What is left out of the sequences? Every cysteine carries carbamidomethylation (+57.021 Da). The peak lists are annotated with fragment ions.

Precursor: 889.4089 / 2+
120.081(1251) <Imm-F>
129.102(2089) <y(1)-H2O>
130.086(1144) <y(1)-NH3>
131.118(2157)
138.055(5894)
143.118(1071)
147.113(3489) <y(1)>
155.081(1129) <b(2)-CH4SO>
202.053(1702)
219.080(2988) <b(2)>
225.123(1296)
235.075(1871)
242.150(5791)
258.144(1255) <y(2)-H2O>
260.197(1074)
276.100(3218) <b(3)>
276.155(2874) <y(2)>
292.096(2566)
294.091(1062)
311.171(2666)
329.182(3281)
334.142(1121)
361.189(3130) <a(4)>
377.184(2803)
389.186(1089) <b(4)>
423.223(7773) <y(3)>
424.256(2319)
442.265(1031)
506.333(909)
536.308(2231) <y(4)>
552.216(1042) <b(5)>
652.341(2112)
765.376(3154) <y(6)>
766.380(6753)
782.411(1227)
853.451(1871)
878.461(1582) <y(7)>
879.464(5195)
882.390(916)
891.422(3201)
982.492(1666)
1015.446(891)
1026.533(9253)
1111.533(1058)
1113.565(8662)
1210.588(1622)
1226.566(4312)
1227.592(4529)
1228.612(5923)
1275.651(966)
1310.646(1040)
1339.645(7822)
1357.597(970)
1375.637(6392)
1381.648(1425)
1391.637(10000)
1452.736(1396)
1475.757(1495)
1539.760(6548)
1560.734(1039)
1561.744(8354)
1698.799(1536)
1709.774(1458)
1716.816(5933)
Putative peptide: AM[+15.9949]GIM[+31.9898]NSFINDIFEK (confidence 90%)
Mods: oxidation on M2 and dioxidation on M5 | Chemical formula: C77H120N18O26S2 | Precursor mass error: -1.7 ppm | Intensity explained: 20% | Measured neutral mass: 1776.803 Da | Residues whose order the peaks leave open: A1-M2, N6-F8, N10-D11

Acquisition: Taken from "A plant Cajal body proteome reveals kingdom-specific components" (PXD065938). The specimen is from Nicotiana benthamiana. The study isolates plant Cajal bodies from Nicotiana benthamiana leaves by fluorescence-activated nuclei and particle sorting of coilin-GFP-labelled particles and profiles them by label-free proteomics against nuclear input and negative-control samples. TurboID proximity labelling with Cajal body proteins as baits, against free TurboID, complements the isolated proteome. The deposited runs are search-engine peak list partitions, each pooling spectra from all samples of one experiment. Sample details: material: leaf nuclear fractions and isolated Cajal bodies; extract: fluorescence-activated sorted nuclei and particles, crosslink reversed; method: label-free, Orbitrap Exploris 480, top20 HCD; pooled peak list. The protein sample was treated with trypsin for digestion. Peaks come from MaxQuant's processed lists, in which most multiply charged fragments are given as 1+.